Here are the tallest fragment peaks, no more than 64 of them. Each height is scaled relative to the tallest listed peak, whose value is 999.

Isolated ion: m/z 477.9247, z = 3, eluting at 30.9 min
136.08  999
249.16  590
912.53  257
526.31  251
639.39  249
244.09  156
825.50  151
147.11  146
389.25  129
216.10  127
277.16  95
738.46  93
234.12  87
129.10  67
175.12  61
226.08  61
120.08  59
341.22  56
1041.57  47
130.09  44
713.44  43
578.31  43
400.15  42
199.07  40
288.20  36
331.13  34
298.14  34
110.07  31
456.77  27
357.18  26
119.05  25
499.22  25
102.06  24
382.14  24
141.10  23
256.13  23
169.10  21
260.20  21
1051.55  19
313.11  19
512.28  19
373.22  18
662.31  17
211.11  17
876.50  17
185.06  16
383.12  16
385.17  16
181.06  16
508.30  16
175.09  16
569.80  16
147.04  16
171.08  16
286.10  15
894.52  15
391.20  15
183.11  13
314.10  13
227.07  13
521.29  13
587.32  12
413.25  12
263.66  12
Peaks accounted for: y1 +R at 175.12 | y2 +L at 288.20 | y3 +T at 389.25 | y4 +H at 526.31 | y4++ at 263.66 | y5 +L at 639.39 | y6 +V at 738.46 | y7 +S at 825.50 | y7++ at 413.25 | y8 +S at 912.53 | y8++ at 456.77 | y9 +E at 1041.57 | y9++ at 521.29 | y10++ +N at 578.31 | b2 +YL at 277.16 | b3 +N at 391.20 | y4-H2O at 508.30 | y8-H2O at 894.52 | y9-H2O++ at 512.28 | y10-NH3++ at 569.80 | a2 at 249.16 | int NE-CO at 216.10 | int NE-H2O at 226.08 | int NE at 244.09 | int NES-H2O at 313.11 | int NES at 331.13 | int LNE at 357.18 | immonium E at 102.06 | immonium H at 110.07 | immonium Y at 136.08
Best match: YLNESSVLHTLR
Probability correct: 0.99
Mass error: +0.3 ppm
Bond coverage: 10 of 11
Protein's organism: Homo sapiens
Observed mass: 1430.752 Da

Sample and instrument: The sample comes from Homo sapiens. The sample: clinical group: histologically normal; time: adult; material: monocytes; extract: basic reversed-phase peptide fractionation; method: basic reversed-phase fractionation, LTQ Orbitrap Velos; fraction: 23. The experiment used HCD for fragmentation.